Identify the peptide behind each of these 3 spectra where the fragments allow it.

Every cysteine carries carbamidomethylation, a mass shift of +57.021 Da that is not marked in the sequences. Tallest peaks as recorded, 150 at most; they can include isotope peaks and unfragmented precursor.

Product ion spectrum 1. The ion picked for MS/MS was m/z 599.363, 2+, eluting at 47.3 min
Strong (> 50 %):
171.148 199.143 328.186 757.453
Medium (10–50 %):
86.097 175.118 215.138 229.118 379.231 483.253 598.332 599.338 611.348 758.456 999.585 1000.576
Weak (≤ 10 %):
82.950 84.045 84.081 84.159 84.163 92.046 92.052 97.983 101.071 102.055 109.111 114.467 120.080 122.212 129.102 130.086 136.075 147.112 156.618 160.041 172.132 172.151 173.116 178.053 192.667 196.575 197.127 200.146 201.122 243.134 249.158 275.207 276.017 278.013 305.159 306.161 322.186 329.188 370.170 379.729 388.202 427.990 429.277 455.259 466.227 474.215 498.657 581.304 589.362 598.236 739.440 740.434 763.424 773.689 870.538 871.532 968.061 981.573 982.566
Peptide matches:
1) VVEIPASNVK(me)K (0.40)
Peak assignments: 84.045 [imm(E-H2O)] | 84.081 [imm(K-NH3)] | 86.097 [imm(L/I)] | 102.055 [imm(E)] | 129.102 [y1-H2O+] | 130.086 [y1-NH3+] | 147.112 [y1+] | 171.148 [a2+] | 172.151 [a2+ iso1] | 199.143 [b2+] | 200.146 [b2+ iso1] | 201.122 [int VE-CO] | 215.138 [int EI-CO] | 229.118 [int VE] | 243.134 [int EI] | 328.186 [b3+] | 329.188 [b3+ iso1] | 370.170 [int PASN] | 379.231 [y7++] | 379.729 [y7++ iso1] | 589.362 [y5+] | 611.348 [int PASNVK(me)] | 739.440 [y7-H2O+] | 740.434 [y7-NH3+] | 757.453 [y7+] | 758.456 [y7+ iso1] | 870.538 [y8+] | 981.573 [y9-H2O+] | 999.585 [y9+]

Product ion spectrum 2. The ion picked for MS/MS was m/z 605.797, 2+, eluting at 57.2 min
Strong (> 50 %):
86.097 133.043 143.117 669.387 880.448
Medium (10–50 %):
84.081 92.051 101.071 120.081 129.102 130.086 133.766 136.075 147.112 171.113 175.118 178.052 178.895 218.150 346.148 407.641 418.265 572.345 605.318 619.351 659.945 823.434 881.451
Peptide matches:
1) GLCGGFNSSIAK (0.99)
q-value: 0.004
Residues the ladder does not order: G1-L2, G5-F6, N7-S8, S9-I10
Peak assignments: 84.081 [imm(K-NH3)] | 86.097 [imm(L/I)] | 120.081 [imm(F)] | 129.102 [y1-H2O+] | 130.086 [y1-NH3+] | 133.043 [imm(C(cam))] | 143.117 [a2+] | 147.112 [y1+] | 171.113 [b2+] | 218.150 [y2+] | 418.265 [y4+] | 619.351 [y6+] | 823.434 [y8+] | 880.448 [y9+] | 881.451 [y9+ iso1]

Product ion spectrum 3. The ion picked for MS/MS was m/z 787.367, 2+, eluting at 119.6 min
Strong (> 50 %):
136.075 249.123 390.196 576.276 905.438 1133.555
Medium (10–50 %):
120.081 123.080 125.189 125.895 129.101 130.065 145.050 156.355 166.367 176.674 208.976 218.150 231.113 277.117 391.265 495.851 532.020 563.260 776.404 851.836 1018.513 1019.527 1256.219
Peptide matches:
1) EFYDIESLWGDAK isolated at M+1 (0.99)
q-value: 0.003
Residues the ladder does not order: E1-F2, S7-L8, G10-D11, A12-K13
Peak assignments: 120.081 [imm(F)] | 129.101 [y1-H2O+] | 136.075 [imm(Y)] | 218.150 [y2+] | 249.123 [a2+] | 277.117 [b2+] | 390.196 [y4+] | 576.276 [y5+] | 776.404 [y7+] | 905.438 [y8+] | 1018.513 [y9+] | 1133.555 [y10+]

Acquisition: The peptides come from proteins digested with trypsin. Acquisition details: instrument Q Exactive, fragmentation HCD.